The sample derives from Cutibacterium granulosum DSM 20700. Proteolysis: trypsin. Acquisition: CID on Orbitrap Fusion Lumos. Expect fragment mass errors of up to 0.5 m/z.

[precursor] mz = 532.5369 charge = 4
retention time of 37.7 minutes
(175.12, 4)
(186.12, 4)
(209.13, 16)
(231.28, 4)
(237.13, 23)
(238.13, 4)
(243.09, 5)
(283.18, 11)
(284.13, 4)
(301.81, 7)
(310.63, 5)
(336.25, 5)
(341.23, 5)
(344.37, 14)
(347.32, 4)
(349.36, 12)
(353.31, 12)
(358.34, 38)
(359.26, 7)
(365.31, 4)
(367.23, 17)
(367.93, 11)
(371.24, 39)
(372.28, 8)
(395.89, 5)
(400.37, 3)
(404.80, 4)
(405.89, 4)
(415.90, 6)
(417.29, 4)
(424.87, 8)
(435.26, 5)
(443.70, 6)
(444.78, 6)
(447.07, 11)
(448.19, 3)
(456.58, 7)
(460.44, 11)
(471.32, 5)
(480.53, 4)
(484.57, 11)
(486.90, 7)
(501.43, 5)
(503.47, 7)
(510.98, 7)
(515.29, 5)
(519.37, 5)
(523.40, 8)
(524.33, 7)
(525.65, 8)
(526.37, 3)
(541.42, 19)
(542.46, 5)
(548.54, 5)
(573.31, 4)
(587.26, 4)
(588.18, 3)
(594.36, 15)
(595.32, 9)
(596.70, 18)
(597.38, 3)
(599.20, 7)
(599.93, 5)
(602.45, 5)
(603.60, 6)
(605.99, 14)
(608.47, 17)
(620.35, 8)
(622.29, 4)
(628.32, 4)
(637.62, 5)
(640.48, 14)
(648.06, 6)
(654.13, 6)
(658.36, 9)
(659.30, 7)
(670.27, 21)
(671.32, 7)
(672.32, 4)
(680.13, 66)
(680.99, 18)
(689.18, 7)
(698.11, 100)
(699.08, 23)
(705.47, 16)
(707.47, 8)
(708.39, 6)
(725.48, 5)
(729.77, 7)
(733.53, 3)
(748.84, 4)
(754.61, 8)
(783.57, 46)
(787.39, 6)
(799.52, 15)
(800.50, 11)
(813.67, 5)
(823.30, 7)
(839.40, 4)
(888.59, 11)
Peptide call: HKVPGTIN[Deamidated]TEHLEEGLPVR
Probability: 98%
Error: +3.0 ppm
Matched intensity: 33%
Explained peaks:
y1	175.12
y3-H2O	353.31
b3	365.31
b7^2	367.23
y3	371.24
y3 M+1	372.28
b8^2	424.87
y4	484.57
b5	519.37
y5-H2O	523.40
y5	541.42
y5 M+1	542.46
b11^2	608.47
b6	620.35
y11^2	640.48
y6	670.27
y6 M+1	671.32
y12^2	698.11
a7	705.47
b7	733.53
y7	799.52